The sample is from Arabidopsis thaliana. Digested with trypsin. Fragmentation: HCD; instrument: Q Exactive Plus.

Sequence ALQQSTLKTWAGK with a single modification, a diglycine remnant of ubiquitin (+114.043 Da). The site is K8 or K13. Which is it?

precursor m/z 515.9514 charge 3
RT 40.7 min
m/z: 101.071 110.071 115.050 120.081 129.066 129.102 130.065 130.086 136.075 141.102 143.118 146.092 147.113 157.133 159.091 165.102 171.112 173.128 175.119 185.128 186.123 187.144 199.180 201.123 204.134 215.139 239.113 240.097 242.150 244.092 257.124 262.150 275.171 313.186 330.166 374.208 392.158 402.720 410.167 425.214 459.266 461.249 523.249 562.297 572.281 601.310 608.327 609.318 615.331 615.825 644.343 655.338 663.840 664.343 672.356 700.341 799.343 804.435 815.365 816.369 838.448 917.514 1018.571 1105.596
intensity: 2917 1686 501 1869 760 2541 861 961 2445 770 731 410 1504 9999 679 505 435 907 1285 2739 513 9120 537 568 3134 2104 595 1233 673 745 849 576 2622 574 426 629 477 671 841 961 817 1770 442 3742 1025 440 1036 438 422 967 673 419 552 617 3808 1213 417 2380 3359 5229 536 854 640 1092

Putting the modification on K8 matches y2 at 204.134, y3 at 275.171 and y5 at 562.297; putting it on K13 does not. Modified at K8: ALQQSTLK[GG]TWAGK.

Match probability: 0.99
Peaks accounted for: y1 147.11 | y2 204.13 | y3 275.17 | y4 461.25 | y5 562.30 | y6 804.44 | y6²⁺ 402.72 | y7 917.51 | y7²⁺ 459.27 | y8 1018.57 | y9 1105.60 | b2 185.13 | b3 313.19 | y1-H2O 129.10 | y1-NH3 130.09 | y2-H2O 186.12 | y10-H2O²⁺ 608.33 | y11-H2O²⁺ 672.36 | a2 157.13 | int(AG) 129.07 | int(TL-CO) 187.14 | int(TL) 215.14 | int(LQ) 242.15 | int(QQ) 257.12 | int(K[GG]TWA) 601.31 | imm Q 101.07 | imm W 159.09